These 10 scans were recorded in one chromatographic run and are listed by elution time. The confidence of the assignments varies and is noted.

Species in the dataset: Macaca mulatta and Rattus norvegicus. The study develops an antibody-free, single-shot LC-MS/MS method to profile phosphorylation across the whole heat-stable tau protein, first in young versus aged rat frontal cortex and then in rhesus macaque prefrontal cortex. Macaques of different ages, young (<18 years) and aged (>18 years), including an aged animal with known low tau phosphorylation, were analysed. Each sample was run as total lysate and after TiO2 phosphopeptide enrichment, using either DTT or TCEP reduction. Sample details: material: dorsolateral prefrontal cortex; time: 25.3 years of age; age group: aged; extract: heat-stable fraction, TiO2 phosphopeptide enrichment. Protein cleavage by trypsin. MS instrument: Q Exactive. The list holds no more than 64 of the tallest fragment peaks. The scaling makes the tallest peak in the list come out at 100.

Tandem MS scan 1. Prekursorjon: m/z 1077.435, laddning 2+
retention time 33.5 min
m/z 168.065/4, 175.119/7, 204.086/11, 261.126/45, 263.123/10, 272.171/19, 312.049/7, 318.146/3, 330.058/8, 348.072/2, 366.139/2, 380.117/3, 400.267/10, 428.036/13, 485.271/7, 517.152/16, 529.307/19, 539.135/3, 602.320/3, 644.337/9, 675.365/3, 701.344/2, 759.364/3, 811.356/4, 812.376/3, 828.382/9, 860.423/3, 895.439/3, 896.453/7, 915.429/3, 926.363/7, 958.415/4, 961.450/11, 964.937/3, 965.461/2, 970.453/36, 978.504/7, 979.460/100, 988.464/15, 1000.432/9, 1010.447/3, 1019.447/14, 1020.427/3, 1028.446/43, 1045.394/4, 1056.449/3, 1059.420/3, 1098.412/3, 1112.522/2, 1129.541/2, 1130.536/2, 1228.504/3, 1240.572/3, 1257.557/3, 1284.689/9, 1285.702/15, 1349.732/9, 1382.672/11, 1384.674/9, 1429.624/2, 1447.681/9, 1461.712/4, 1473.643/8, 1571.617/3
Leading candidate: KS(ph)SSISEEKGDS(ph)DDEKPR
Confidence: tentative
Also possible: KSS(ph)SISEEKGDS(ph)DDEKPR (doubtful); KSSS(ph)ISEEKGDS(ph)DDEKPR (doubtful)
Same sequence; the site is what is uncertain.
Organism: Macaca mulatta
Explained peaks under the best match: 1028.45 [parent-98^2+]; 272.17 [y2]; 529.31 [y4]; 400.27 [y3]; 644.34 [y5]; 828.38 [y7-98]; 1000.43 [y9-98]; 1473.64 [y13-98]; 926.36 [y7]; 485.27 [b5-98]; 175.12 [y1]; 1571.62 [y13]; 1257.56 [y11-98]; 1228.50 [b11]; 1056.45 [b9]; 1098.41 [y9]; 759.36 [y6]; 1130.54 [b11-98]; 701.34 [b7-98]

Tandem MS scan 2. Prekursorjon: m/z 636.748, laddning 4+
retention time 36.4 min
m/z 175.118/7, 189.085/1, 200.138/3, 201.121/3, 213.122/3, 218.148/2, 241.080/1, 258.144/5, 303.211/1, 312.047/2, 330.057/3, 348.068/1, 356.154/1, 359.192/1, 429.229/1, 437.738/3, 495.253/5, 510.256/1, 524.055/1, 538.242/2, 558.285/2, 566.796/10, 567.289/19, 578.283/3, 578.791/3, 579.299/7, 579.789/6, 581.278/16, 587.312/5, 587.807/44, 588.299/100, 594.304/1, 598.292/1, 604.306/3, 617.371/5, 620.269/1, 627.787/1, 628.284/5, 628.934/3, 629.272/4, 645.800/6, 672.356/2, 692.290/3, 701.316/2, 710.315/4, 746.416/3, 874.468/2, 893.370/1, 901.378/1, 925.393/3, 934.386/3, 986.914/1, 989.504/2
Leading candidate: TGVTS(ph)TS(ph)DSEEEGDDQEGEKKR
Confidence: doubtful
Also possible: TGVTS(ph)TSDS(ph)EEEGDDQEGEKKR (doubtful); TGVTSTS(ph)DS(ph)EEEGDDQEGEKKR (doubtful); TGVTS(ph)T(ph)SDSEEEGDDQEGEKKR (doubtful)
Same sequence; the site is what is uncertain.
Explained peaks under the best match: 581.28 [y10^2+]; 175.12 [y1]; 645.80 [y11^2+]; 258.14 [b3]; 617.37 [y5]; 495.25 [y8^2+]; 710.32 [y12^2+]; 437.74 [y7^2+]; 746.42 [y6]; 874.47 [y7]; 701.32 [y12-18^2+]; 989.50 [y8]; 429.23 [y7-17^2+]; 303.21 [y2]; 359.19 [b4]

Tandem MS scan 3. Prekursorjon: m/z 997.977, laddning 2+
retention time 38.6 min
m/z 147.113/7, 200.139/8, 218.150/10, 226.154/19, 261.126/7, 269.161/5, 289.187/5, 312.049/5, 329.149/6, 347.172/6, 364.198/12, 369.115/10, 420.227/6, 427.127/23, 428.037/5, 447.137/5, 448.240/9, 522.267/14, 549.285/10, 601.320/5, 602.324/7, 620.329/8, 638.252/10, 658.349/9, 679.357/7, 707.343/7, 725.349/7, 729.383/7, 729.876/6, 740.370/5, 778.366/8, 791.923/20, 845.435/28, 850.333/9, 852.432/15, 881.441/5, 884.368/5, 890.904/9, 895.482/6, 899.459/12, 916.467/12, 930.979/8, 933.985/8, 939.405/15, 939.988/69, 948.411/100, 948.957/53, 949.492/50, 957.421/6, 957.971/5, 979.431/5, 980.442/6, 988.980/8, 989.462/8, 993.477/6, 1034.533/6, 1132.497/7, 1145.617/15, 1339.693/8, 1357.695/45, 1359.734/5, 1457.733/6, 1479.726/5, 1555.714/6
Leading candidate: S(ph)ASSPKPDTKAPQATTEAK
Confidence: tentative
Also possible: SASS(ph)PKPDTKAPQATTEAK (tentative); SAS(ph)SPKPDTKAPQATTEAK (doubtful)
Same sequence; the site is what is uncertain.
Organism: Macaca mulatta
Explained peaks under the best match: 1357.70 [y13]; 845.44 [y8]; 791.92 [y15^2+]; 1145.62 [y11]; 916.47 [y9]; 218.15 [y2]; 638.25 [b6]; 549.29 [y5]; 448.24 [y4]; 850.33 [b8]; 200.14 [y2-18]; 620.33 [y6]; 1339.69 [y13-18]; 989.46 [parent-17^2+]; 1132.50 [b11-18]; 679.36 [y13^2+]; 147.11 [y1]

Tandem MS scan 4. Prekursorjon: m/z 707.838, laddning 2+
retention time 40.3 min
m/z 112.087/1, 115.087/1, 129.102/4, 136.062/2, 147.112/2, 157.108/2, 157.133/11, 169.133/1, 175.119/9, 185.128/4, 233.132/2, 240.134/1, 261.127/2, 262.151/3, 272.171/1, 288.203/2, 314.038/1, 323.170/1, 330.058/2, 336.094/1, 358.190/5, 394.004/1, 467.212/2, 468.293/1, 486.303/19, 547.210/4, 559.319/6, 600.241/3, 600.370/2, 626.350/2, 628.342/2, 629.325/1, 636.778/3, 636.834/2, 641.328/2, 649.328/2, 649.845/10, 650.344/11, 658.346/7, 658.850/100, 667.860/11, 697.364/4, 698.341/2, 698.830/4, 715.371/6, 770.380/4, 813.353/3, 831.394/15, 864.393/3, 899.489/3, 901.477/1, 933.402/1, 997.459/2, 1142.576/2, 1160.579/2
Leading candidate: RSATSTSAS(ph)PTLR
Confidence: leaning
Also possible: RSATSTS(ph)ASPTLR (doubtful)
Same sequence; the site is what is uncertain.
Explained peaks under the best match: 658.85 [parent-98^2+]; 486.30 [y4]; 831.39 [b9-98]; 175.12 [y1]; 698.83 [parent-18^2+]; 626.35 [y6-98]; 1142.58 [b12-98]; 288.20 [y2]; 157.11 [y1-18]; 1160.58 [y12-98]; 336.09 [internal-AS(ph)P]; 468.29 [y4-18]; 112.09 [immonium R-17]; 901.48 [y9-98]

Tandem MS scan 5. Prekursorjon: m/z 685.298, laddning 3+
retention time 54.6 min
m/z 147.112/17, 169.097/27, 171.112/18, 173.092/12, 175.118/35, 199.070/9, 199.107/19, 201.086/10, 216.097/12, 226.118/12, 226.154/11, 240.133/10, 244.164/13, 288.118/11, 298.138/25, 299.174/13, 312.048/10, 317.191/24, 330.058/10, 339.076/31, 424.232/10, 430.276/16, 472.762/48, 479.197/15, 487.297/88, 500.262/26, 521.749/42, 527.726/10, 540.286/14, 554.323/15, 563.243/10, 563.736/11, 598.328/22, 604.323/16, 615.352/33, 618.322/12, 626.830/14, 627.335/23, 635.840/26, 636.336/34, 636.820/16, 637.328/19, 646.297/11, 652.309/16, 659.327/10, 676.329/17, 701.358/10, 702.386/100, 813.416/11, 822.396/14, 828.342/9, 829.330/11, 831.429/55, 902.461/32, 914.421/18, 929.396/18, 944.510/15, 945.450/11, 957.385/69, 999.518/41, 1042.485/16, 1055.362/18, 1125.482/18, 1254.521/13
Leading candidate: GAS(ph)DTEREEPAESQGLAAR
Confidence: fairly confident
Also possible: GASDT(ph)EREEPAESQGLAAR (doubtful)
Same sequence; the site is what is uncertain.
Elemental formula: C78H129N26O37P | Intensity explained: 57% | Backbone bonds with an ion: 10 of 18
Explained peaks under the best match: 702.39 [y7]; 487.30 [y5]; 957.39 [b9-98]; 831.43 [y8]; 999.52 [y10]; 175.12 [y1]; 615.35 [y6]; 902.46 [y9]; 169.10 [internal-PA]; 500.26 [y10^2+]; 298.14 [internal-EPA]; 317.19 [y3]; 598.33 [y6-17]; 171.11 [internal-GL]; 914.42 [y17-98^2+]; 1125.48 [b11-98]; 1055.36 [b9]; 430.28 [y4]; 479.20 [b9-98^2+]; 822.40 [y15^2+]; 1254.52 [b12-98]; 173.09 [internal-AE-28]; 216.10 [internal-SQ]; 288.12 [internal-AES]; 813.42 [y8-18]; 563.24 [b11-98^2+]; 201.09 [internal-AE]; 527.73 [b10-98^2+]; 828.34 [b8-98]

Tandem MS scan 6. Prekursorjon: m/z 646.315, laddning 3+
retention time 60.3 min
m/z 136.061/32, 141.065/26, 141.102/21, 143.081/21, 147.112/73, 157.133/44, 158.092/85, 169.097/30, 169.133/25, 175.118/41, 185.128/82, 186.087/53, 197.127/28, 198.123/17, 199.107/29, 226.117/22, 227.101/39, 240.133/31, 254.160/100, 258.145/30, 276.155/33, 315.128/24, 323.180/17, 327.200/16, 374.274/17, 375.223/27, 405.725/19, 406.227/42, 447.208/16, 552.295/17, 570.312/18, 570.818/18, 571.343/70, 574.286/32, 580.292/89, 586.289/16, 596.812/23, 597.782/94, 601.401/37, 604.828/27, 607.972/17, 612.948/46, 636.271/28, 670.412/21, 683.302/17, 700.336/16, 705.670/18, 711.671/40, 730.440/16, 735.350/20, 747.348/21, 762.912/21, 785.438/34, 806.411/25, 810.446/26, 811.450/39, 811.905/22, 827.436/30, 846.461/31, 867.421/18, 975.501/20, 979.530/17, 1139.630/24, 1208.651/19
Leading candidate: NAETSKS(ph)PEKDVPVVEK
Confidence: confident
Elemental formula: C79H134N21O33P | Intensity explained: 32% | Backbone bonds with an ion: 9 of 16
Explained peaks: 158.09 [a2]; 147.11 [y1]; 571.34 [y5]; 186.09 [b2]; 785.44 [y7]; 276.16 [y2]; 827.44 [y15-98^2+]; 258.15 [y2-18]; 375.22 [y3]; 604.83 [y11-98^2+]; 1139.63 [y10]; 315.13 [b3]; 811.91 [y14^2+]; 762.91 [y14-98^2+]; 670.41 [y6]; 1208.65 [y11-98]; 570.82 [y10^2+ M+1]; 570.31 [y10^2+]; 867.42 [y15-18^2+]; 327.20 [y6-17^2+]

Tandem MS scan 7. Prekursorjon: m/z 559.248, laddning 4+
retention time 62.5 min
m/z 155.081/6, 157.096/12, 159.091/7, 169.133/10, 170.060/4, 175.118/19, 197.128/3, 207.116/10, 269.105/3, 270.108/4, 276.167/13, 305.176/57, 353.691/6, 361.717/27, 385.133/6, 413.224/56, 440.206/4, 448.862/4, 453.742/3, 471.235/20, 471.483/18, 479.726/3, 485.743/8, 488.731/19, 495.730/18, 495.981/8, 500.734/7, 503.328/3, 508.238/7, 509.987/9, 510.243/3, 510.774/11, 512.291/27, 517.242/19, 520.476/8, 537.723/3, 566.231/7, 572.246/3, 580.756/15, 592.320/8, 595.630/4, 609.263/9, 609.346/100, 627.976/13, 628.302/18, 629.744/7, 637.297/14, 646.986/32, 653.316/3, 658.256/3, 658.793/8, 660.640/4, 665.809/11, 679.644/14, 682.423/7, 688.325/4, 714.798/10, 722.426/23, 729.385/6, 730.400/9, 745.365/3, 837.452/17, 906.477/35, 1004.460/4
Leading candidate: VGPGDDRHS(ph)TKS(ph)DLPVHTR
Confidence: leaning
Also possible: VGPGDDRHST(ph)KS(ph)DLPVHTR (doubtful)
Same sequence; the site is what is uncertain.
Explained peaks under the best match: 609.35 [y5]; 305.18 [y5^2+]; 413.22 [y3]; 906.48 [y8-98]; 512.29 [y4]; 361.72 [y6^2+]; 722.43 [y6]; 175.12 [y1]; 837.45 [y7]; 276.17 [y2]; 157.10 [b2]; 207.12 [y3^2+]; 169.13 [internal-PV-28]; 592.32 [y5-17]; 155.08 [internal-GP]; 385.13 [internal-PGDD]; 270.11 [internal-PGD]; 1004.46 [y8]; 453.74 [y8-98^2+]; 197.13 [internal-PV]

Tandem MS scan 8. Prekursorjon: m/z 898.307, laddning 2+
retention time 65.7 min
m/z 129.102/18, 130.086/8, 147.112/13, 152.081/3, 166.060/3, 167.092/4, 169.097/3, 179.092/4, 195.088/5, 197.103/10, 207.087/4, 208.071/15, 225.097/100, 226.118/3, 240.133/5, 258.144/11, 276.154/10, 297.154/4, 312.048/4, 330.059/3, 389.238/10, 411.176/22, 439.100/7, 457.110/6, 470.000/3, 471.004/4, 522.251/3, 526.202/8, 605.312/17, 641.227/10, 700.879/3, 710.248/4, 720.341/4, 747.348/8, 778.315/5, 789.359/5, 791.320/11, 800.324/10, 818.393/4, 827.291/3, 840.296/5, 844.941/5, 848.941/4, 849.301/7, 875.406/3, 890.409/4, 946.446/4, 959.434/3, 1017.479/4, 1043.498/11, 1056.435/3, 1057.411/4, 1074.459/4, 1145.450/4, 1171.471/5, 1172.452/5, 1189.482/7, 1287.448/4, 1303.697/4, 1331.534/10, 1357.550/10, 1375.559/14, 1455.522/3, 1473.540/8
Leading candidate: SHWDDS(ph)TS(ph)DSELEK
Confidence: fairly confident
Also possible: SHWDDS(ph)T(ph)SDSELEK (doubtful)
Same sequence; the site is what is uncertain.
Elemental formula: C67H100N18O36P2 | Intensity explained: 53% | Backbone bonds with an ion: 9 of 13
Explained peaks under the best match: 225.10 [b2]; 411.18 [b3]; 129.10 [y1-18]; 605.31 [y5]; 147.11 [y1]; 258.14 [y2-18]; 641.23 [b5]; 197.10 [a2]; 389.24 [y3]; 276.15 [y2]; 130.09 [y1-17]; 526.20 [b4]; 1473.54 [y12-98]; 789.36 [y7-98]; 710.25 [b6-98]; 207.09 [b2-18]; 1287.45 [y11-98]; 890.41 [y8-98]; 720.34 [y6]; 1057.41 [y9-98]

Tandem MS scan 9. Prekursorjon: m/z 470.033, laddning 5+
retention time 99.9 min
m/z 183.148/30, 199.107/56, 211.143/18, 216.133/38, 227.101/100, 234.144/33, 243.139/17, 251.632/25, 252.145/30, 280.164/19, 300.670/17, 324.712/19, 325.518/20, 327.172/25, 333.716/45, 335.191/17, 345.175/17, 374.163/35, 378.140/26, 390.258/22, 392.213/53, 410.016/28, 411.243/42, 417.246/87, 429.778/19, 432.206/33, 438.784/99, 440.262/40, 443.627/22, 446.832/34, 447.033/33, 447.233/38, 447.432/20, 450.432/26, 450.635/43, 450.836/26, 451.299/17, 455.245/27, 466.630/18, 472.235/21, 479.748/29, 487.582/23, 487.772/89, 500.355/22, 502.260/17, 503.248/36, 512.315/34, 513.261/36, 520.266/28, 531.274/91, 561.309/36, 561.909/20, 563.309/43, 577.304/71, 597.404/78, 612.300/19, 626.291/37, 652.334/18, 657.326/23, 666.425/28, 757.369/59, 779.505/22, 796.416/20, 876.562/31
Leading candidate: TRS(ph)LPDRTPFHTSLHQGTSK
Confidence: tentative
Also possible: T(ph)RSLPDRTPFHTSLHQGTSK (doubtful)
Same sequence; the site is what is uncertain.
Explained peaks under the best match: 577.30 [b10-98^2+]; 392.21 [y4]; 450.64 [parent-98^5+ M+1]; 440.26 [b4-98]; 216.13 [y2-18]; 447.23 [y12^3+]; 626.29 [b10^2+]; 503.25 [y5-17]; 374.16 [internal-QGTS]; 234.14 [y2]; 479.75 [y9^2+]; 520.27 [y5]; 455.25 [b8-98^2+]; 450.43 [parent-98^5+]; 378.14 [internal-S(ph)LP]; 450.84 [parent-98^5+ M+2]; 327.17 [b3-98]; 251.63 [y5-18^2+]; 657.33 [y6]; 796.42 [b14-98^2+]; 466.63 [parent-17^5+]; 652.33 [b6-98]; 502.26 [y5-18]; 335.19 [y3]

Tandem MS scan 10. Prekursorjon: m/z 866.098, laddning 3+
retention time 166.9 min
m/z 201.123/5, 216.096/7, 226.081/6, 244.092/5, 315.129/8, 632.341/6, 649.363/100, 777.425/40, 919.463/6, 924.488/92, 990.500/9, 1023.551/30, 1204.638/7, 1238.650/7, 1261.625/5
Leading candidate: SSS(ph)APLIHGLSDLSQVFQPYTLR
Confidence: doubtful
Also possible: SS(ph)SAPLIHGLSDLSQVFQPYTLR (doubtful); S(ph)SSAPLIHGLSDLSQVFQPYTLR (doubtful); SSSAPLIHGLS(ph)DLSQVFQPYTLR (doubtful)
Same sequence; the site is what is uncertain.
Explained peaks under the best match: 649.36 [y5]; 924.49 [y7]; 777.43 [y6]; 1023.55 [y8]; 315.13 [b4-98]; 216.10 [internal-SQ]; 1238.65 [y10]; 632.34 [y5-17]; 244.09 [b3-98]; 201.12 [internal-LS]